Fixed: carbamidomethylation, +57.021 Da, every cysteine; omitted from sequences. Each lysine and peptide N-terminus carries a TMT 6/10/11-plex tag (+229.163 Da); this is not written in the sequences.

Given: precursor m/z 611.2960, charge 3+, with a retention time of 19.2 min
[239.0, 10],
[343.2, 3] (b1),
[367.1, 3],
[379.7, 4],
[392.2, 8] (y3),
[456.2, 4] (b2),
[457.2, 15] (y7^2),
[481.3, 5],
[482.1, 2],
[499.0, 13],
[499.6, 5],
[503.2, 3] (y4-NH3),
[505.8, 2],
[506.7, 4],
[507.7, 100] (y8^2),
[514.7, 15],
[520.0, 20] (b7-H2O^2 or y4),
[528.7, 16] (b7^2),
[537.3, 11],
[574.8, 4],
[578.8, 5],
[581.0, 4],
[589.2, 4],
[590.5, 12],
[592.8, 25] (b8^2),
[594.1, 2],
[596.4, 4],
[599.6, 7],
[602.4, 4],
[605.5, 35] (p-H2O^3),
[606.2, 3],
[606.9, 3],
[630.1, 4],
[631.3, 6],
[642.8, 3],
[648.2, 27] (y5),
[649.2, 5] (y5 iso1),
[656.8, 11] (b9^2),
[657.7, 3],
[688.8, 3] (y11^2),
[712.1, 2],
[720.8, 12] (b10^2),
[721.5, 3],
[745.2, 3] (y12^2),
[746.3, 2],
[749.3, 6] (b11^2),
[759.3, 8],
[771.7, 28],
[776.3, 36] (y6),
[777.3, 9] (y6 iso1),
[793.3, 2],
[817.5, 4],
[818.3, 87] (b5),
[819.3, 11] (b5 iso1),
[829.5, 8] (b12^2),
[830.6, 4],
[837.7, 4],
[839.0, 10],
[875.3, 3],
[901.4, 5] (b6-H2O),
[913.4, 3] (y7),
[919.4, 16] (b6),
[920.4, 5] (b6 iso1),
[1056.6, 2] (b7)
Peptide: LLSCDTHQQQGCR
Estimated probability: 0.99
Precursor mass error: -0.3 ppm
Matched intensity: 70%
Bond coverage: 10 of 12
Protein match: Tubulointerstitial nephritis antigen-like (TINAGL1, Q9GZM7)
Position in protein: 259-271
Taxon: Homo sapiens
Termini: one end was not made by the enzyme

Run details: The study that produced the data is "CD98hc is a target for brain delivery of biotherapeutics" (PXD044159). Sample species: Homo sapiens. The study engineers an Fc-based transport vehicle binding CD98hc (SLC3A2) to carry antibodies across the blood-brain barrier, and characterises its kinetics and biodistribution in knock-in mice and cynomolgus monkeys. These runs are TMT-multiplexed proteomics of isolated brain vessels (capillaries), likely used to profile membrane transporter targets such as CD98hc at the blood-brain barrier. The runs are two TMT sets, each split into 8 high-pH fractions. Enzymatic digestion was performed using trypsin. Peptides were fragmented with CID and the spectra were recorded on Orbitrap Fusion. MS2 resolution: low (0.5 m/z tolerance).